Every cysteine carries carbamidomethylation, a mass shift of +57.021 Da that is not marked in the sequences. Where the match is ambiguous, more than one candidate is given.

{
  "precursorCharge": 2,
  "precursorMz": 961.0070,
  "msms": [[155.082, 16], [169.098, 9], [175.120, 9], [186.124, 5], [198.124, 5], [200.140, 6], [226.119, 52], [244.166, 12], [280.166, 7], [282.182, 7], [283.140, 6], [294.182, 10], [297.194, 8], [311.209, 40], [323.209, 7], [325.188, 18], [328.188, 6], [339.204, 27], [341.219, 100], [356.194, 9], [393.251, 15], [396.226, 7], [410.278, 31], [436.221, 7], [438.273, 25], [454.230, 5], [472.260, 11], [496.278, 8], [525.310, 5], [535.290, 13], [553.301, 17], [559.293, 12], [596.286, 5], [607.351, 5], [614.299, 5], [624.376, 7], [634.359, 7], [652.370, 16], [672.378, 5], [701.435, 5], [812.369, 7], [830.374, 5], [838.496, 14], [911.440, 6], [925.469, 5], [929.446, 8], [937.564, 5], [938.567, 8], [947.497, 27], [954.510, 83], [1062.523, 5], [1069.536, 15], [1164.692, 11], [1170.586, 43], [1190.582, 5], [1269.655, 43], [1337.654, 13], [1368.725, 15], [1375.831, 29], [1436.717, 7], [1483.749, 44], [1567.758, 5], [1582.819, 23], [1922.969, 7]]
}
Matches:
1. GPALVDVVTDPNALSMPPK, 99%
Mods: none
Elemental formula: C85H141N21O27S
Calculated mass: 1920.0026 Da
Precursor mass error: -1.7 ppm
Matched intensity: 71%
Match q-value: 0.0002
From protein: Pyruvate dehydrogenase (Ubiquinone) (poxB, A0ABY3YVT6)
Residues the ladder does not order: G1-P2, P11-A13, P18-K19
Identified fragments: 155.082 is b2, 169.098 is internal PA, 198.124 is a3, 226.119 is b3, 244.166 is y2, 282.182 is internal PAL, 283.140 is internal PNA, 311.209 is a4, 323.209 is y3-H2O, 328.188 is internal LVD, 339.204 is b4, 341.219 is y3, 396.226 is internal PNAL, 410.278 is a5, 438.273 is b5, 472.260 is y4, 496.278 is internal PALVD, 535.290 is b6-H2O, 553.301 is b6, 559.293 is y5, 614.299 is internal PNALSM, 624.376 is a7, 634.359 is b7-H2O, 652.370 is b7, 672.378 is y6, 954.510 is y9, 1069.536 is y10, 1170.586 is y11, 1269.655 is y12, 1368.725 is y13, 1483.749 is y14, 1582.819 is y15

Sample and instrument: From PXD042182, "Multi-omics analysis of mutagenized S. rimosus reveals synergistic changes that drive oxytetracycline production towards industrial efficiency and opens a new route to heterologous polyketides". The specimen is from Streptomyces rimosus subsp. rimosus. Conditions of this sample: material: cells. Enzyme: trypsin. Spectra were acquired on Q Exactive HF. Processing: isotope clusters collapsed and converted to charge 1; other peaks left as measured.